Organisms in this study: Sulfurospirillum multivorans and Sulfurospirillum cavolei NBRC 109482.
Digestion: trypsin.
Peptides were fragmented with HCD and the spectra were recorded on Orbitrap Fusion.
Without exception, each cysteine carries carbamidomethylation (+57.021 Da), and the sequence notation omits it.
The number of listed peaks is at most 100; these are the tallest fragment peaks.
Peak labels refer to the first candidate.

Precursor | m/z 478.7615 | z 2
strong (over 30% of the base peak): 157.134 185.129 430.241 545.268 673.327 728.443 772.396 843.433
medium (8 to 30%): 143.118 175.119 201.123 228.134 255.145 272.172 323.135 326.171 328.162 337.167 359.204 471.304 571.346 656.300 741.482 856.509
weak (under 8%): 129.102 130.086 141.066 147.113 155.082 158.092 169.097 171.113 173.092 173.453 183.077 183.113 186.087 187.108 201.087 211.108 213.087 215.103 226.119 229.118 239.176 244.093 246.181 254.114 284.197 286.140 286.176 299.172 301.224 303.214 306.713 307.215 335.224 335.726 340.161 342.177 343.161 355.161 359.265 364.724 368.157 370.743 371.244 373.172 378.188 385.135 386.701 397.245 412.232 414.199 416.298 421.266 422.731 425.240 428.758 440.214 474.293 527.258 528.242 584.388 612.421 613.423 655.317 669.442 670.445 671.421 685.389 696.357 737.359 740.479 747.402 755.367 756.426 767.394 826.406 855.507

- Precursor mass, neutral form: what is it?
  A neutral mass of 955.508 Da follows from (m/z − 1.00728) × 2.

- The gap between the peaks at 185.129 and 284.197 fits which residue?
  Gap: 99.068 | Match: valine (V) | Residue mass: 99.068

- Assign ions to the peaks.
  175.119 y1+
272.172 y2+
359.204 y3+
430.241 y4+
545.268 y5+
673.327 y6+
337.167 y6++
772.396 y7+
386.701 y7++
843.433 y8+
185.129 b2+
284.197 b3+
158.092 y1-NH3+
255.145 y2-NH3+
342.177 y3-NH3+
412.232 y4-H2O+
527.258 y5-H2O+
528.242 y5-NH3+
655.317 y6-H2O+
656.300 y6-NH3+
328.162 y6-H2O++
755.367 y7-NH3+
378.188 y7-NH3++
826.406 y8-NH3+
157.134 a2+
143.118 internal AV-CO
171.113 internal AV
228.134 internal VQ
244.093 internal QD
299.172 internal AVQ
414.199 internal AVQD

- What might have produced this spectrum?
  IAVQDASPR 99%
Likely co-fragmented peptide: VDAGPVLKR/2 at m/z 477.79, with b2+ 215.103, b3+ 286.140, y2+ 303.214, b4+ 343.161, y3+ 416.298, b5+ 440.214, y5+ 612.421, y6+ 669.442, y7+ 740.479, y8+ 855.507